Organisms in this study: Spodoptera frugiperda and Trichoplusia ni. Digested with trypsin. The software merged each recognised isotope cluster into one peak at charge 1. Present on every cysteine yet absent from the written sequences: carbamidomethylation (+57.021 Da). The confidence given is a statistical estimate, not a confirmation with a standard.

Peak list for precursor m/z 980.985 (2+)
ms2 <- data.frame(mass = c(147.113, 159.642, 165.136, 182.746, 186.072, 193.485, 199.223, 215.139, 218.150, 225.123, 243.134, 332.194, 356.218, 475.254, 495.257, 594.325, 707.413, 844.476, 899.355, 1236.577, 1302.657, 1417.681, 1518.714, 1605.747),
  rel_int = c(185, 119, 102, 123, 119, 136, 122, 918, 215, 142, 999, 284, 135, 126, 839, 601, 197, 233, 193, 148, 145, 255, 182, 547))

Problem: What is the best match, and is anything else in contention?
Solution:
  ELLSTDNENTHIVYNAK, 99%

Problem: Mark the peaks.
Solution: 147.11: y1+, 215.14: a2+, 218.15: y2+, 225.12: b2-H2O+, 243.13: b2+, 332.19: y3+, 356.22: b3+, 495.26: y4+, 594.33: y5+, 707.41: y6+, 844.48: y7+, 1302.66: y11+, 1417.68: y12+, 1518.71: y13+, 1605.75: y14+

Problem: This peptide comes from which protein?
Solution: Ubiquinone biosynthesis monooxygenase COQ6, mitochondrial (LOC113499099, A0A7E5W401, Trichoplusia ni), residues 165 to 181.

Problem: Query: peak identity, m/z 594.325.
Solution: m/z 594.325 is assigned as y5+, that is, the last 5 residues (VYNAK), charge 1+.

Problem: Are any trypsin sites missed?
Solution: None were missed.

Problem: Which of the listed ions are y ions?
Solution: y1, y2, y3, y4, y5, y6, y7, y11, y12, y13 and y14.